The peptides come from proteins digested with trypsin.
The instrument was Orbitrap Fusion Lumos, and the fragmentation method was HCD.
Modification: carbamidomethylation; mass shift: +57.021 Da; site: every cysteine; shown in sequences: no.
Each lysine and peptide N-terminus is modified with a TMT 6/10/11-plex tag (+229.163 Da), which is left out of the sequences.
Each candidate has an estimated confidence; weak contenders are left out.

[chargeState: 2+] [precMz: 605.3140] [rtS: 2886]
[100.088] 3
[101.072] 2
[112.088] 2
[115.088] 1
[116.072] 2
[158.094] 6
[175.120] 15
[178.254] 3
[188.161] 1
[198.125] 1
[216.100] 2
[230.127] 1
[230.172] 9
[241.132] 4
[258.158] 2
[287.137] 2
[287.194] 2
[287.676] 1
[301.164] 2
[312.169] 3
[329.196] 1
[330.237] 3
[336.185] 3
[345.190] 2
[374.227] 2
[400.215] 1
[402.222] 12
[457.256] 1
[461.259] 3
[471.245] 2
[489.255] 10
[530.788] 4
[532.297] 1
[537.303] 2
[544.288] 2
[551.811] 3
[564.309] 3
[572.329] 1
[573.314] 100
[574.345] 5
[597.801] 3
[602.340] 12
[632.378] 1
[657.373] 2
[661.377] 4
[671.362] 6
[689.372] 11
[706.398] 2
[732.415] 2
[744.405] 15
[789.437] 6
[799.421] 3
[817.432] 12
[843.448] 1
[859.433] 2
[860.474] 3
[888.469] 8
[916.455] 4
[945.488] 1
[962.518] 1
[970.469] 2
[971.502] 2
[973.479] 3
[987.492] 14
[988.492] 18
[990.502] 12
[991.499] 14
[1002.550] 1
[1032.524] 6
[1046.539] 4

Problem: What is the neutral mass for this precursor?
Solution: Computed: 1208.613 Da. Method: (m/z − 1.00728) × 2.

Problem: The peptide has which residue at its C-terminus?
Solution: R, that is, arginine.

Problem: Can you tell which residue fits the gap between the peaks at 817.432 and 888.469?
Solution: Here the gap is 71.037, a match for alanine (A) with its residue mass of 71.037.

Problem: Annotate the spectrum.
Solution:
m/z 175.12: y1 +R
m/z 287.19: b1 +G
m/z 402.22: b2 +D
m/z 489.26: b3 +S
m/z 602.34: b4 +L
m/z 689.37: b5 +S
m/z 817.43: b6 +Q
m/z 888.47: b7 +A
m/z 158.09: y1-NH3
m/z 258.16: y2-CH4SO
m/z 329.20: y3-CH4SO
m/z 457.26: y4-CH4SO
m/z 544.29: y5-CH4SO
m/z 657.37: y6-CH4SO
m/z 744.41: y7-CH4SO
m/z 859.43: y8-CH4SO
m/z 471.25: b3-H2O
m/z 671.36: b5-H2O
m/z 799.42: b6-H2O
m/z 971.50: b8-CH4SO
m/z 374.23: a2
m/z 461.26: a3
m/z 574.35: a4
m/z 661.38: a5
m/z 789.44: a6
m/z 860.47: a7
m/z 573.31: prec-CH4SO 2+
m/z 287.14: internal SQA
m/z 101.07: imm Q
m/z 112.09: imm R-NH3
m/z 230.17: whole tag

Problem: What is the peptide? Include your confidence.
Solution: GDSLSQAM[+15.9949]R
Probability correct: 99%

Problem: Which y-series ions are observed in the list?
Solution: y1.

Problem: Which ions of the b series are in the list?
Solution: b1, b2, b3, b4, b5, b6 and b7.

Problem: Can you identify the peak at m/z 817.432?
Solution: At m/z 817.432 the ion is b6, which denotes the first 6 residues (GDSLSQ), charge 1+.